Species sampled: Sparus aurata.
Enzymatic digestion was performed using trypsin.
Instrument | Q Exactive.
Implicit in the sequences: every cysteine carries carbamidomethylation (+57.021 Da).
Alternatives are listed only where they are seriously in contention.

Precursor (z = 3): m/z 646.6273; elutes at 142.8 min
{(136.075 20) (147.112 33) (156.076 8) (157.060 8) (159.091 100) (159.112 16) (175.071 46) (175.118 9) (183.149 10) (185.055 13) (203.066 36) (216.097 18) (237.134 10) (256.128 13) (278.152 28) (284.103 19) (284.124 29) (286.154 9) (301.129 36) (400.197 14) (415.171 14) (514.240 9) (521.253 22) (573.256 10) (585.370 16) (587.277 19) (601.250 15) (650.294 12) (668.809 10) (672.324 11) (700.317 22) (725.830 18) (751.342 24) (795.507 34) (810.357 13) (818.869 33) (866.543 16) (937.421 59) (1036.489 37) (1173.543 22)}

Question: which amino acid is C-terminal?
It is lysine (K).

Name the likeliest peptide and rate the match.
{"DSVWNYHVWTEGWMK": "99%"}

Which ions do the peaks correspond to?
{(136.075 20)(imm(Y)) (147.112 33)(y1) (156.076 8)(none) (157.060 8)(none) (159.091 100)(imm(W)) (159.112 16)(none) (175.071 46)(a2) (175.118 9)(none) (183.149 10)(none) (185.055 13)(b2-H2O) (203.066 36)(b2) (216.097 18)(none) (237.134 10)(int HV) (256.128 13)(none) (278.152 28)(y2) (284.103 19)(none) (284.124 29)(b3-H2O) (286.154 9)(int VW) (301.129 36)(int WN) (400.197 14)(int VWN) (415.171 14)(int NYH) (514.240 9)(int NYHV) (521.253 22)(y4) (573.256 10)(none) (585.370 16)(none) (587.277 19)(y9²⁺) (601.250 15)(int WNYH) (650.294 12)(y5) (668.809 10)(y10²⁺) (672.324 11)(none) (700.317 22)(none) (725.830 18)(y11²⁺) (751.342 24)(y6) (795.507 34)(none) (810.357 13)(y12-NH3²⁺) (818.869 33)(y12²⁺) (866.543 16)(none) (937.421 59)(y7) (1036.489 37)(y8) (1173.543 22)(y9)}

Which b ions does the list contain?
b2.

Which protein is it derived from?
Protein-glutamine gamma-glutamyltransferase 2 (A0A671URP0), residues 334 to 348.